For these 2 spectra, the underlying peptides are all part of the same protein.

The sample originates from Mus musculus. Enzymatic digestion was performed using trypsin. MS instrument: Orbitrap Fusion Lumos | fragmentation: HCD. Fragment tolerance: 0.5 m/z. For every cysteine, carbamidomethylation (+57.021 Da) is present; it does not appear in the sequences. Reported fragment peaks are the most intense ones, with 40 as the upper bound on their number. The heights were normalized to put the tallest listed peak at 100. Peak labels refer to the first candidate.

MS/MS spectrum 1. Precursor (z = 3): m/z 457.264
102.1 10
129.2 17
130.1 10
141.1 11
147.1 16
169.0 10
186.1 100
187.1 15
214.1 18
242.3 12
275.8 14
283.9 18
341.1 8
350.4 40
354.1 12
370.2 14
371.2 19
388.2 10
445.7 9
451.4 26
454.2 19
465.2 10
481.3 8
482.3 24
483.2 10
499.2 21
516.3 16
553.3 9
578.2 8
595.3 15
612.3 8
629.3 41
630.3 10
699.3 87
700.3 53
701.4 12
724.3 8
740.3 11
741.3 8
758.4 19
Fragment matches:
y1 147.1
b2-17 169.0
b2 or b4^2+ 186.1
y3-18 370.2
y3 388.2
p-18^3+ 451.4
b5-18 481.3
b5 499.2
y4 516.3
y5 629.3
y5 isotope 630.3
y6 758.4
Rank 1: QGKGQLELQQLK (prob. 99%)

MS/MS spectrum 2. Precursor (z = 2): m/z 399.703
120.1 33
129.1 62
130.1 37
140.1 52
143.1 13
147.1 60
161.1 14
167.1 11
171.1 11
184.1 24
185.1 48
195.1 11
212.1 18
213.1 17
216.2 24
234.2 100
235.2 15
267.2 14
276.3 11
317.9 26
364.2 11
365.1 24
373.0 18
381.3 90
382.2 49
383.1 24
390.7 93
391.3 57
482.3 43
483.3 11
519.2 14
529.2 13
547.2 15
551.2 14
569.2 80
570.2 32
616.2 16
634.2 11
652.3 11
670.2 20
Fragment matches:
imm F 120.1
y1-18 129.1
y1 147.1
b2-18 212.1
y2-18 216.2
y2 234.2
y3-17 364.2
y3 381.3
p-18^2+ 390.7
y4 482.3
y4 isotope 483.3
b5-18 547.2
y5 569.2
y5 isotope 570.2
b6-18 634.2
b6 652.3
Rank 1: QTSTFSK (prob. 99%)

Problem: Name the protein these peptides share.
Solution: Breast cancer anti-estrogen resistance protein 1 (Bcar1, Q61140).

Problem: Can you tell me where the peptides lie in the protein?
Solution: QTSTFSK (148-154), QGKGQLELQQLK (695-706).

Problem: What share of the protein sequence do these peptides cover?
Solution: Covered: 19 of 874 residues = 2%.